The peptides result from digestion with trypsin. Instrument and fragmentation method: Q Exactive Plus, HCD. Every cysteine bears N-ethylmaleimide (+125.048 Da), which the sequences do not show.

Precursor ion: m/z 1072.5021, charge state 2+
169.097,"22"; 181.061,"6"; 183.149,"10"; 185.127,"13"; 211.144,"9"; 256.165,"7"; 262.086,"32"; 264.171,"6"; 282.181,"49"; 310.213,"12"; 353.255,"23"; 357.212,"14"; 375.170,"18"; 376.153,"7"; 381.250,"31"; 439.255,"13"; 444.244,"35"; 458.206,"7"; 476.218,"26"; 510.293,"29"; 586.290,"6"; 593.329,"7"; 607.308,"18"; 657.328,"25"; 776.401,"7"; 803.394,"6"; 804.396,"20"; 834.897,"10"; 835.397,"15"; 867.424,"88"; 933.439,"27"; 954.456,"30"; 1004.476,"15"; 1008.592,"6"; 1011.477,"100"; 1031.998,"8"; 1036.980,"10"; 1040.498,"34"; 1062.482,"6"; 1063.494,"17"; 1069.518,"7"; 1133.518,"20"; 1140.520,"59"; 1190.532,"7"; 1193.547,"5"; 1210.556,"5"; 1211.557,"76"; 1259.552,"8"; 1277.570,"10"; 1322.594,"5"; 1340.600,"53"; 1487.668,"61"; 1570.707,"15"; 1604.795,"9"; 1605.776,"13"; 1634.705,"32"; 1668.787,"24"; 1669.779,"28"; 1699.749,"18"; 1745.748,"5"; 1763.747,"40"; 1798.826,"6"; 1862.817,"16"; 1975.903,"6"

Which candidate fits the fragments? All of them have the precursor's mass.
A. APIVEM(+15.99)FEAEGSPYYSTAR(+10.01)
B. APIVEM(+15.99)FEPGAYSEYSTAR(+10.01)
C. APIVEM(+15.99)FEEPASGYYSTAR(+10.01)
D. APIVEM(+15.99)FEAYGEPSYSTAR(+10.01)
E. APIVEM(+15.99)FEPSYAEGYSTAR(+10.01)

Candidate A. Matches among the b and y ions: 28 for A, 20 for B, 21 for C, 22 for D and 20 for E.

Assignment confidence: almost certain, 99%
Fragment assignments:
  169.097 b2
  183.149 PI-28 internal
  185.127 y1
  211.144 PI internal
  256.165 y2
  264.171 b3-18
  282.181 b3
  310.213 PIV internal
  353.255 a4
  357.212 y3
  376.153 VEM(+15.99) internal
  381.250 b4
  439.255 PIVE internal
  444.244 y4
  510.293 b5
  586.290 PIVEM(+15.99) internal
  593.329 b6-64
  607.308 y5
  657.328 b6
  776.401 a7
  804.396 b7
  867.424 y7
  933.439 b8
  954.456 y8
  1004.476 b9
  1011.477 y9
  1036.980 y18^2
  1040.498 precursor-64^2
  1063.494 precursor-18^2
  1069.518 b10-64
  1133.518 b10
  1140.520 y10
  1190.532 b11
  1193.547 y11-18
  1211.557 y11
  1259.552 b12-18
  1277.570 b12
  1322.594 y12-18
  1340.600 y12
  1487.668 y13
  1570.707 y14-64
  1634.705 y14
  1699.749 y15-64
  1745.748 y15-18
  1763.747 y15
  1798.826 y16-64
  1862.817 y16
  1975.903 y17